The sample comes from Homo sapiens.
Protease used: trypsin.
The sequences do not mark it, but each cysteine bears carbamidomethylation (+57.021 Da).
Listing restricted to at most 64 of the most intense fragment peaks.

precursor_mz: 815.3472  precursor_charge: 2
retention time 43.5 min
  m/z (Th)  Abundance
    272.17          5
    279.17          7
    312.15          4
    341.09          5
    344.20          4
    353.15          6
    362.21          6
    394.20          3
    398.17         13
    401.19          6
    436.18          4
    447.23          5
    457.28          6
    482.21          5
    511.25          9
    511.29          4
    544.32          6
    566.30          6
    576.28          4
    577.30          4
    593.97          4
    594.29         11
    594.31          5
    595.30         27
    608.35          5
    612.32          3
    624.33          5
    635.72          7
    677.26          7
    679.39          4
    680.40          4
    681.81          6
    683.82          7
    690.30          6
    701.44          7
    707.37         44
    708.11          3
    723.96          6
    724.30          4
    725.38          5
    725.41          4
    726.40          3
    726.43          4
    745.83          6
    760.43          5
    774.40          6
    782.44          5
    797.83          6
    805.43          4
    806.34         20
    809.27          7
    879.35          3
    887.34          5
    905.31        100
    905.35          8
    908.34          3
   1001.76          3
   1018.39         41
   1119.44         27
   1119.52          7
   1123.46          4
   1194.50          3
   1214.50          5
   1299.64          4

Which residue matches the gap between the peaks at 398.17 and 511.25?
Difference 113.08, in line with leucine or isoleucine (L/I) (residue mass 113.08).

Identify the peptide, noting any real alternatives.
{"SYFLTIPY[Phospho]EECK": "99%"}

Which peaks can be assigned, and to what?
internal FLT = 362.21, b3 = 398.17, y3 = 436.18, b4 = 511.25, b5-H2O = 594.29, y10++ = 690.30, b6-H2O = 707.37, b6 = 725.38, prec-H2O++ = 806.34, y6 = 905.31, y7 = 1018.39, y8 = 1119.44, b9 = 1194.50, y9-H2O = 1214.50

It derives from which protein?
Nicotinamide riboside kinase 1 (NMRK1, Q9NWW6), residues 115 to 126.

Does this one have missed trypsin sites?
Missed cleavages: none.